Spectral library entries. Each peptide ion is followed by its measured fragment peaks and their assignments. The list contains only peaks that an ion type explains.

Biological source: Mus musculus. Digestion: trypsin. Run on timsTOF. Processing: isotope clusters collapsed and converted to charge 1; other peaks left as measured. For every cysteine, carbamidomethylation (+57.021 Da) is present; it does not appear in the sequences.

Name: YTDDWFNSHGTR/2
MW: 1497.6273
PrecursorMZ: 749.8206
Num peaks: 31
110.07 14 imm. H
120.08 14 imm. F
136.08 100 imm. Y
159.09 28 imm. W
175.12 26 y1
199.07 13 int(TD-H2O)
217.08 5 int(TD)
237.12 44 a2
247.11 8 b2-H2O
265.12 24 b2
276.17 5 y2
332.11 13 int(TDD)
333.19 28 y3
362.13 6 b3-H2O
380.14 6 b3
417.14 4 int(DDW)
470.25 18 y4
494.23 6 y8-NH3(2+)
495.17 18 b4
518.19 4 int(TDDW)
557.28 28 y5
654.29 5 y6-NH3
659.78 4 y11-NH3(2+)
671.32 56 y6
740.82 6 parent-H2O(2+)
801.36 8 y7-NH3
818.39 86 y7
1004.47 57 y8
1119.50 33 y9
1234.52 63 y10
1335.57 26 y11
Probability: 99%

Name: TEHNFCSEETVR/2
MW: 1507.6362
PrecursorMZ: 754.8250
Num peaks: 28
110.07 93 imm. H
120.08 8 imm. F
175.12 21 y1
201.12 3 int(TV)
203.10 9 a2
224.11 2 int(HN-CO)
231.10 5 b2
249.10 3 int(EH-H2O)
252.11 34 int(HN)
267.11 8 int(EH)
350.15 11 b3-H2O
368.16 33 b3
375.23 9 y3
482.20 18 b4
504.28 11 y4
629.26 11 b5
630.78 2 y10-H2O(2+)
633.32 3 y5
702.34 2 y6-H2O
720.36 15 y6
745.83 6 parent-H2O(2+)
880.38 46 y7
1027.45 66 y8
1124.46 10 y9-NH3
1141.50 100 y9
1235.47 2 b10
1261.52 20 y10-NH3
1278.55 90 y10
Probability: 99%